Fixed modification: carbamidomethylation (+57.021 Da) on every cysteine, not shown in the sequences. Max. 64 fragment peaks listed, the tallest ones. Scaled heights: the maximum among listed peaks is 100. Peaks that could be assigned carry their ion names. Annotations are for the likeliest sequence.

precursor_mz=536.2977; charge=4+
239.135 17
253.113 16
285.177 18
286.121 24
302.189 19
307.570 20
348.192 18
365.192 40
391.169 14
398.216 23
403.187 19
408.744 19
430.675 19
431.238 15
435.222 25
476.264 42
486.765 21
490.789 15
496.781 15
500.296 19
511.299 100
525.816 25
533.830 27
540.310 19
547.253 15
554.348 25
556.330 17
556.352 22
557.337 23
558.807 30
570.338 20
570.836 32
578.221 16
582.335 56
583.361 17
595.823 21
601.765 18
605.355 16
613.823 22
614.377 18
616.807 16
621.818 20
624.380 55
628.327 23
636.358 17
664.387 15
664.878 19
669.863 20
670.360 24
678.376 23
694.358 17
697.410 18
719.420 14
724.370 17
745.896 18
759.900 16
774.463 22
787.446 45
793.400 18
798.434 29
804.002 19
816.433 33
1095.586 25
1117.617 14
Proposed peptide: unassigned
Neutral mass: 2141.162 Da

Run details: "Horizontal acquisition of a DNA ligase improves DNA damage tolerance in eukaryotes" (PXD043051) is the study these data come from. Derived from Adineta vaga. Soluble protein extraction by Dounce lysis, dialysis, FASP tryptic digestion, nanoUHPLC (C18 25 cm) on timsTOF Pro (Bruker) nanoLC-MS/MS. Sample details: material: whole animal soluble protein extract. Digestion was done with trypsin. Tandem mass spectra were obtained on timsTOF Pro.